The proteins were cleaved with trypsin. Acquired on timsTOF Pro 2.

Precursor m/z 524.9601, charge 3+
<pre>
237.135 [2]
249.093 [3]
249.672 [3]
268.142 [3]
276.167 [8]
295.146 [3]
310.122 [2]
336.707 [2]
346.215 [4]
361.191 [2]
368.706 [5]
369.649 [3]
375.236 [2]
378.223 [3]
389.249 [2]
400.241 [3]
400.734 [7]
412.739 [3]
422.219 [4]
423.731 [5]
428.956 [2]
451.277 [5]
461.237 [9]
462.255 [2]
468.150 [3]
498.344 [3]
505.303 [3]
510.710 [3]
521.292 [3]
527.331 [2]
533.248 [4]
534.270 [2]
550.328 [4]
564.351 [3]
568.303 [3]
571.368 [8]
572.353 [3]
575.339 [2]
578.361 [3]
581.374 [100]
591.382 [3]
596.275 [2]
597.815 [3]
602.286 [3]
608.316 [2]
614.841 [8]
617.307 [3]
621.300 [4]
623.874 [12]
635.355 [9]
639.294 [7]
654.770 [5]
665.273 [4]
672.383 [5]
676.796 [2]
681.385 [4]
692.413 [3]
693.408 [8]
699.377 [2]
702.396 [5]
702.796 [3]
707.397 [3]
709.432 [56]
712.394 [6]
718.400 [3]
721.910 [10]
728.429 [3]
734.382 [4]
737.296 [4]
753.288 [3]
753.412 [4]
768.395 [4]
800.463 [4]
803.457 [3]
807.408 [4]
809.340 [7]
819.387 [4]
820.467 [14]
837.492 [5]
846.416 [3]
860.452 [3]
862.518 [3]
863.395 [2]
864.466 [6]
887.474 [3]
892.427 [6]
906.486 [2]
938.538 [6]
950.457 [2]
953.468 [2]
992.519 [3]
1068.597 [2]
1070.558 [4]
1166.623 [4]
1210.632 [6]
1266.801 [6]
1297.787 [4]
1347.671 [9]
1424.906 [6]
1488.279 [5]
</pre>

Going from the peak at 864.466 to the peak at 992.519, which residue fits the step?
Gap of 128.053 observed, consistent with residue mass 128.059 for glutamine (Q).

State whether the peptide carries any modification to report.
Yes. Reportable: oxidation on M5.

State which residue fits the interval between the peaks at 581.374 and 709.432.
The distance between the peaks is 128.058, which fits the residue mass of glutamine (Q), 128.059.

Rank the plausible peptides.
1. FKVLM[Oxidation]TQQPRPVL [probable, 90%]

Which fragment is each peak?
276.167 is b2; 368.706 is b6 2+; 375.236 is b3; 423.731 is b7-H2O 2+; 461.237 is internal-VLM[Oxidation]T; 564.351 is y5-NH3; 581.374 is y5; 635.355 is b5; 692.413 is y6-NH3; 709.432 is y6; 712.394 is b12-H2O 2+; 718.400 is b6-H2O; 800.463 is b7-CH4SO; 820.467 is y7-NH3; 837.492 is y7; 864.466 is b7; 938.538 is y8; 992.519 is b8